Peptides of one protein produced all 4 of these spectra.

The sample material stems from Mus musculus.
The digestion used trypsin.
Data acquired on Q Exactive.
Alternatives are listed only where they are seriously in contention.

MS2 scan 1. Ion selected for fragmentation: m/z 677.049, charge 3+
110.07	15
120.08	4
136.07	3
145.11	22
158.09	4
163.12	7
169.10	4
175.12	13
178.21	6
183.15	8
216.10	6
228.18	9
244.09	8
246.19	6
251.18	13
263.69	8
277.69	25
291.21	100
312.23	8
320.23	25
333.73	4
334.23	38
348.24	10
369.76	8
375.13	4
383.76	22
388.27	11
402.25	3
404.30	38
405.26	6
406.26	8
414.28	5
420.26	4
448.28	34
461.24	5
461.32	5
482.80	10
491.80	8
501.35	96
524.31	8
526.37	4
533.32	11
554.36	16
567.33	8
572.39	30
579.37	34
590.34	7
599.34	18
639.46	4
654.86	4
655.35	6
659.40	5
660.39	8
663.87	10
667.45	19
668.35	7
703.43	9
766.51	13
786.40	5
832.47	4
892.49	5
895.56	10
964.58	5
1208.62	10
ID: [iTRAQ4plex]-K[iTRAQ4plex]HLVESTNEMAPLK[iTRAQ4plex] (90%)
Assigned peaks: 110.07 Imm-H, 145.11 intact tag, 169.10 int. AP, 216.10 int. TN, 244.09 int. NE, 251.18 y3^2, 277.69 b2^2, 291.21 y1, 334.23 b3^2, 375.13 int. NEM, 383.76 b4^2, 404.30 y2, 448.28 b5^2, 482.80 b6-H2O^2, 491.80 b6^2, 501.35 y3, 526.37 a2, 533.32 b7-H2O^2, 554.36 b2, 572.39 y4, 590.34 b8-H2O^2, 599.34 b8^2, 639.46 a3, 654.86 b9-H2O^2, 655.35 b9-NH3^2, 663.87 b9^2, 667.45 b3, 703.43 y5, 766.51 b4, 832.47 y6, 895.56 b5, 964.58 b6-H2O

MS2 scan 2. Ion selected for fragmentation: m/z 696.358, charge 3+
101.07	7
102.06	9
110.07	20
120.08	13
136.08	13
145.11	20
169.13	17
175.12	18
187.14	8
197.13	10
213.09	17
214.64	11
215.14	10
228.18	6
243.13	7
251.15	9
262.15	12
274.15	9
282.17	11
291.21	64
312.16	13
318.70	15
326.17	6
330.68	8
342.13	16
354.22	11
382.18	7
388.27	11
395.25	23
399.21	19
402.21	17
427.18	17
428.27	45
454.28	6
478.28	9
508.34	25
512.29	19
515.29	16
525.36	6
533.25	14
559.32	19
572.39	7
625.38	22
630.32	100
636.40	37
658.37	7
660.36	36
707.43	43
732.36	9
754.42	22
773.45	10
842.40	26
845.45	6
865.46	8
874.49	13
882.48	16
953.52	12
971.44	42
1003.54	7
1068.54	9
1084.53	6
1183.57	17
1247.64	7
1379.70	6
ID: [iTRAQ4plex]-EQLDPDELETITMHK[iTRAQ4plex] (99%)
Assigned peaks: 101.07 Imm-Q, 102.06 Imm-E, 110.07 Imm-H, 145.11 intact tag, 187.14 int. TI-CO, 197.13 int. TI-H2O, 213.09 int. DP, 214.64 y2^2, 215.14 int. TI, 243.13 int. EL, 274.15 b1, 291.21 y1, 326.17 int. LDP, 330.68 y4^2, 342.13 int. PDE, 402.21 b2, 428.27 y2, 515.29 b3, 559.32 y3, 630.32 b4, 660.36 y4, 773.45 y5, 842.40 b6, 874.49 y6, 971.44 b7, 1003.54 y7, 1084.53 b8

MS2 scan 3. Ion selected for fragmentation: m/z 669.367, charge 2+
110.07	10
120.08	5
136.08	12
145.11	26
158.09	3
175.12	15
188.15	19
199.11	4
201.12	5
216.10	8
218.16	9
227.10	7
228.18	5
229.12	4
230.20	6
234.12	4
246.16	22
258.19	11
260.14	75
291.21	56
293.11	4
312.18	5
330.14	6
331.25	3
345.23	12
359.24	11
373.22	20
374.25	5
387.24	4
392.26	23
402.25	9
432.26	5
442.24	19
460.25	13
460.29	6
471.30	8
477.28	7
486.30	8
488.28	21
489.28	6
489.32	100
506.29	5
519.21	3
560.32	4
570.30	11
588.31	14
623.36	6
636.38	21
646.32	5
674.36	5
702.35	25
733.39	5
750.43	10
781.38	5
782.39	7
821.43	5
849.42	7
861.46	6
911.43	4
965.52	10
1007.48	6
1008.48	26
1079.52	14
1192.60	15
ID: [iTRAQ4plex]-DISQNFPTK[iTRAQ4plex] (99%)
Assigned peaks: 120.08 Imm-F, 145.11 intact tag, 199.11 int. PT, 201.12 int. IS, 216.10 int. SQ, 260.14 b1, 291.21 y1, 330.14 int. SQN, 345.23 a2, 373.22 b2, 374.25 y2-H2O, 392.26 y2, 432.26 a3, 442.24 b3-H2O, 460.25 b3, 471.30 y3-H2O, 489.32 y3, 560.32 a4, 570.30 b4-H2O, 588.31 b4, 636.38 y4, 674.36 a5, 702.35 b5, 750.43 y5, 821.43 a6, 849.42 b6, 861.46 y6-NH3, 965.52 y7

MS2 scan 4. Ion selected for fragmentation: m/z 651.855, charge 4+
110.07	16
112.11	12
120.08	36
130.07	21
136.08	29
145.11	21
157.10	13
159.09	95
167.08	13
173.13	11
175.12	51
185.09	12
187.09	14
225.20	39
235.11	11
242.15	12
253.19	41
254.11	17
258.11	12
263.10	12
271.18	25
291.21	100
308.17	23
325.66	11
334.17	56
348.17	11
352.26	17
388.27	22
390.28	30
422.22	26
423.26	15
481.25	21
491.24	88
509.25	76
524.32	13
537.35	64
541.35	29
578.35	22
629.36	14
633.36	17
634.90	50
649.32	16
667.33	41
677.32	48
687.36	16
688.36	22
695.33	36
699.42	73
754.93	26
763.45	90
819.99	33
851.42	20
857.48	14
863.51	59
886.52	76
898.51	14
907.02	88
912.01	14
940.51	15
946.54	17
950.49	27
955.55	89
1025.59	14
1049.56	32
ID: [iTRAQ4plex]-YNSWPSSLQELLRPTFPGVIR (99%)
Assigned peaks: 120.08 Imm-F, 136.08 Imm-Y, 145.11 intact tag, 157.10 int. GV, 159.09 Imm-W, 167.08 int. PS-H2O, 175.12 y1, 185.09 int. PS, 242.15 int. LQ, 258.11 int. QE, 271.18 y5^2, 308.17 b1, 422.22 b2, 481.25 a3, 491.24 b3-H2O, 509.25 b3, 524.32 y5-NH3, 541.35 y5, 578.35 y10^2, 634.90 y11^2, 667.33 a4, 677.32 b4-H2O, 695.33 b4, 699.42 y12^2, 754.93 y13-NH3^2, 763.45 y13^2, 819.99 y14^2, 863.51 y15^2, 886.52 y8, 898.51 y16-NH3^2, 907.02 y16^2, 946.54 y17-H2O^2, 950.49 b15-NH3^2, 955.55 y17^2, 1025.59 y9-NH3

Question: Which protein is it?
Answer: UDP-glucose:glycoprotein glucosyltransferase 1 (Uggt1, Q6P5E4).